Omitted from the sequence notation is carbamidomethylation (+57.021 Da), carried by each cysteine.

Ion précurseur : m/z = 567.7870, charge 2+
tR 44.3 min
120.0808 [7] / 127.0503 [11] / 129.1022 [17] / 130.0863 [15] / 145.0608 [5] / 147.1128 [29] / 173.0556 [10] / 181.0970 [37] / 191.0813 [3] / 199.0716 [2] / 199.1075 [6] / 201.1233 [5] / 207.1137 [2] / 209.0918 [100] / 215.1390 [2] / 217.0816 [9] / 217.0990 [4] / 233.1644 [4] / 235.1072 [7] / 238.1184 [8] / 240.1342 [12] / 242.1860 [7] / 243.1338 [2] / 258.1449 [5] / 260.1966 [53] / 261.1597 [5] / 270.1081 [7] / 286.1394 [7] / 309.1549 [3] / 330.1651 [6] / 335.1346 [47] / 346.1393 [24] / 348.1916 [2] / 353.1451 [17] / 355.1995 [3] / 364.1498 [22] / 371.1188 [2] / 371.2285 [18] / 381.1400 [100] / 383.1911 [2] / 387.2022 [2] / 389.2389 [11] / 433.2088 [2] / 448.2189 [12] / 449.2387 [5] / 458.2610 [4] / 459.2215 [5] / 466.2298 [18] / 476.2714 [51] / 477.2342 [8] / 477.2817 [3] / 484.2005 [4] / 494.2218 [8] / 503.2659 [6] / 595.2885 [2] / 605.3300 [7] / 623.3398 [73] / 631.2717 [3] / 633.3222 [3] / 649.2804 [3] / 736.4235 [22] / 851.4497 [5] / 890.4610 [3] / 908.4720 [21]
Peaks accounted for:
147.1128	y(1) +K
260.1966	y(2) +L
389.2389	y(3) +E
476.2714	y(4) +S
623.3398	y(5) +F
736.4235	y(6) +I
851.4497	y(7) +D
908.4720	y(8) +G
503.2659	y(9)²⁺ +P
129.1022	y(1)-H2O
130.0863	y(1)-NH3
242.1860	y(2)-H2O
371.2285	y(3)-H2O
458.2610	y(4)-H2O
605.3300	y(5)-H2O
890.4610	y(8)-H2O
209.0918	b(2)-H2O
381.1400	b(4)-H2O
494.2218	b(5)-H2O
199.1075	a(2)
145.0608	int. GD-CO
173.0556	int. GD
199.0716	int. SE-H2O
207.1137	int. FS-CO
215.1390	int. EL-CO
217.0816	int. SE
217.0990	int. FS-H2O
233.1644	int. IF-CO
235.1072	int. FS
243.1338	int. EL
261.1597	int. IF
270.1081	int. PGD
286.1394	int. GDI
330.1651	int. SEL
346.1393	int. FSE-H2O
348.1916	int. IFS
364.1498	int. FSE
383.1911	int. PGDI
433.2088	int. GDIF
477.2342	int. IFSE
120.0808	imm. F
Proposed peptide: EPGDIFSELK (confidence 0.99)
Formula: C51H79N11O18 | Calculated monoisotopic mass: 1133.5605 Da | Error: -0.9 ppm | Cleavages seen: 9 of 9 | Precursor neutral mass: 1133.559 Da

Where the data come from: Precursor fragmentation: HCD. No biological sample was used; the peptides were synthesised.